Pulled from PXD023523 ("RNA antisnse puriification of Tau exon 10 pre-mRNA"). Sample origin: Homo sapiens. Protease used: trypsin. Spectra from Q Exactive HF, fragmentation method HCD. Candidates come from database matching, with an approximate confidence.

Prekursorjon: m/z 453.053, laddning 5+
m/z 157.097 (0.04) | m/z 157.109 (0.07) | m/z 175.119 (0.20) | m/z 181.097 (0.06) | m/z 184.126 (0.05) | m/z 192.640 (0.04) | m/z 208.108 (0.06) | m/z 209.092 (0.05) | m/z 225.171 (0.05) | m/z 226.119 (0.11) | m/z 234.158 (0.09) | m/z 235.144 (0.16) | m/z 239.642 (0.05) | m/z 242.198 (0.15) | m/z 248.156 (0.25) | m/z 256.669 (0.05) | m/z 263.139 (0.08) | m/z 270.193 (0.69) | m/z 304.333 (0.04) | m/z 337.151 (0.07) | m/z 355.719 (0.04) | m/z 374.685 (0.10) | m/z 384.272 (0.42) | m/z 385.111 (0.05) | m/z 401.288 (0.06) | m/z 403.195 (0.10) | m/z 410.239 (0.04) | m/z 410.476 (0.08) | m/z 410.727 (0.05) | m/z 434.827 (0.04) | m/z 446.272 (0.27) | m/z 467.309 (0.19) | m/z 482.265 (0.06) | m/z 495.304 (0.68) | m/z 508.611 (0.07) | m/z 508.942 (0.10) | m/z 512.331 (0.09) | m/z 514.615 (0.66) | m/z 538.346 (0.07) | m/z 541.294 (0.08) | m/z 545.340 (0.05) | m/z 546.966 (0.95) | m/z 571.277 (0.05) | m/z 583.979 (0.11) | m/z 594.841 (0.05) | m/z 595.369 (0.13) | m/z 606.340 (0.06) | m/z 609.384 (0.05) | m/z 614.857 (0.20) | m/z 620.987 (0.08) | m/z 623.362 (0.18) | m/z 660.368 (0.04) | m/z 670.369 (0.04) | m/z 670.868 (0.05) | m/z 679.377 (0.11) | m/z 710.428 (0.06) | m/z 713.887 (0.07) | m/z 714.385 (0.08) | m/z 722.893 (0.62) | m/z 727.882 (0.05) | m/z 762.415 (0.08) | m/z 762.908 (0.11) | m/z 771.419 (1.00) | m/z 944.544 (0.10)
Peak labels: 175.119 -> y(1); 401.288 -> y(3); 538.346 -> y(4); 609.384 -> y(5); 710.428 -> y(6); 355.719 -> y(6)^2+; 944.544 -> y(8); 614.857 -> y(10)^2+; 410.239 -> y(10)^3+; 679.377 -> y(11)^2+; 722.893 -> y(12)^2+; 482.265 -> y(12)^3+; 771.419 -> y(13)^2+; 514.615 -> y(13)^3+; 546.966 -> y(14)^3+; 270.193 -> b(2); 184.126 -> b(3)^2+; 495.304 -> b(4); 248.156 -> b(4)^2+; 623.362 -> b(5); 620.987 -> b(16)^3+; 157.109 -> y(1)-H2O; 670.369 -> y(11)-H2O^2+; 670.868 -> y(11)-NH3^2+; 713.887 -> y(12)-H2O^2+; 714.385 -> y(12)-NH3^2+; 762.415 -> y(13)-H2O^2+; 762.908 -> y(13)-NH3^2+; 239.642 -> b(4)-NH3^2+; 606.340 -> b(5)-NH3; 242.198 -> a(2); 467.309 -> a(4); 595.369 -> a(5); 226.119 -> internal-PQ
Assignment: RLPQQPPSEQRPHTAHLLR (confident)
Modifications: none
Formula: C98H161N35O27
Calculated mass: 2260.2301 Da
Intensity explained: 74%
Backbone bonds with an ion: 14 of 18
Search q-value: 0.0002
Species: Homo sapiens
Neutral mass: 2260.229 Da